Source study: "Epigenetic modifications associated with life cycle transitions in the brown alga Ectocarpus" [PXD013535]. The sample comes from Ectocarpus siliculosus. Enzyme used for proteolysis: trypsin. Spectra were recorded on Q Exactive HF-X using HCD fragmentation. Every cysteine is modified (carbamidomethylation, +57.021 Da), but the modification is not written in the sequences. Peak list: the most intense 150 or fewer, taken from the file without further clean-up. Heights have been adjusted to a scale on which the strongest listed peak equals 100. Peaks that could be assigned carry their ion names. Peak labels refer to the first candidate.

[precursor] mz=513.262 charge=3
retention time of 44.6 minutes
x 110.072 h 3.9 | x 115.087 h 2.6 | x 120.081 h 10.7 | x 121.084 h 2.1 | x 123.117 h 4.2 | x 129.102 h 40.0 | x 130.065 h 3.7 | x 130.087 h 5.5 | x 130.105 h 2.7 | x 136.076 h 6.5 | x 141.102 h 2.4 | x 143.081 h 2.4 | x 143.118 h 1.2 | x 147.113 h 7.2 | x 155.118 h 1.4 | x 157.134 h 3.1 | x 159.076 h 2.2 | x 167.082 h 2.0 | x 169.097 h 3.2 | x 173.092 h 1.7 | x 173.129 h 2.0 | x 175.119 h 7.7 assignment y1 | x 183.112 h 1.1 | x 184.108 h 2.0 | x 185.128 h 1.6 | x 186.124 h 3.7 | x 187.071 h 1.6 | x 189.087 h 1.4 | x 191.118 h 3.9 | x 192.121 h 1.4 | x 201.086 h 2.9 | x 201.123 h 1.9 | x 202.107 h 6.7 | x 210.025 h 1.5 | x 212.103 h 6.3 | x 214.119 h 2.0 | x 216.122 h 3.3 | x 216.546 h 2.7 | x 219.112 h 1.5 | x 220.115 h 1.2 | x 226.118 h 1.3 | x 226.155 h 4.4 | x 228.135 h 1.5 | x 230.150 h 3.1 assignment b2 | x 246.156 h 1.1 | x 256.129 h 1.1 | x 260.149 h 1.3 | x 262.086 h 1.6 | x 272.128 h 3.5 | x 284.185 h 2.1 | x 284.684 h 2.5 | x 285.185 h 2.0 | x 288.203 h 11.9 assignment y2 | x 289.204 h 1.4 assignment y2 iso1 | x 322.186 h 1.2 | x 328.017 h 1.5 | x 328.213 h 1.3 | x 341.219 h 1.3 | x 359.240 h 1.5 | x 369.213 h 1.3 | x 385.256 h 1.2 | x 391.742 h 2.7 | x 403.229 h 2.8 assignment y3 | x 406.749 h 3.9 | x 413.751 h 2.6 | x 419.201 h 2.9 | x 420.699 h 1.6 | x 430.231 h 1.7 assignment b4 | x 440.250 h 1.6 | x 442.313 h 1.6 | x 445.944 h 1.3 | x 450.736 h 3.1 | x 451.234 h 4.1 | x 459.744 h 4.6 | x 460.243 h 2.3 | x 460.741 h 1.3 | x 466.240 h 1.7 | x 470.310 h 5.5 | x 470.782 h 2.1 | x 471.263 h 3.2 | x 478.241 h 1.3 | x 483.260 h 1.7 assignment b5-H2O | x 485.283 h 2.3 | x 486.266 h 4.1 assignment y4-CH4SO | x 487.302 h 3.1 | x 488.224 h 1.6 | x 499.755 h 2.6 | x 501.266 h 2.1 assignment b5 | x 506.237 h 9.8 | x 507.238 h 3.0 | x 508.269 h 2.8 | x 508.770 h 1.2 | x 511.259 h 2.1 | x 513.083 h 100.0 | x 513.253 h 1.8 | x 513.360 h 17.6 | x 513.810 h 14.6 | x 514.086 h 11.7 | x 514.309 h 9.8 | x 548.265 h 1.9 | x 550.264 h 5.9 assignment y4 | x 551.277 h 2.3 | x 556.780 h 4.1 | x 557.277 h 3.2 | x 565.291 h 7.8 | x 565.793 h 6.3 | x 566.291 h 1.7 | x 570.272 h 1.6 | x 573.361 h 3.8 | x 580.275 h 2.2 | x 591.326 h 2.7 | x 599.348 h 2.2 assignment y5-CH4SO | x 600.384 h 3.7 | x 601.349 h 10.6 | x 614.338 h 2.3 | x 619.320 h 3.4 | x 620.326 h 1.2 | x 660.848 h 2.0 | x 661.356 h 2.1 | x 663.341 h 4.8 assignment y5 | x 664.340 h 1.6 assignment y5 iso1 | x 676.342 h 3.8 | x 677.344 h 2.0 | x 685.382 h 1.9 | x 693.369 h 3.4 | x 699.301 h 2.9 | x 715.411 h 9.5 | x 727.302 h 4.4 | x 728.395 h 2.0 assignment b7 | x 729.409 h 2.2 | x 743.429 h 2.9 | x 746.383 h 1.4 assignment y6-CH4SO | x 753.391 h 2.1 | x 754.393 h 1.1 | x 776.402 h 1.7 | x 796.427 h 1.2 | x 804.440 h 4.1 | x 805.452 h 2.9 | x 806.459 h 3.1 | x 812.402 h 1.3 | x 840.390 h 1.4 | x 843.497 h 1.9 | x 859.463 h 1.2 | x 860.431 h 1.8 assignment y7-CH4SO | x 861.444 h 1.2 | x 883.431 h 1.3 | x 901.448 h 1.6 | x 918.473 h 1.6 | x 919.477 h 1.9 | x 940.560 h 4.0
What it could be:
1. TKAEAINM[+15.9949]LM[+15.9949]DLR, 90%
Modified residues: oxidation on M8 and oxidation on M10 | Elemental formula: C63H112N18O22S2 | Calculated monoisotopic mass: 1536.7640 Da | Share of listed intensity explained: 9% | Backbone bonds with an ion: 9 of 12 | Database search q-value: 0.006 | Organism: Ectocarpus siliculosus | Observed mass: 1536.764 Da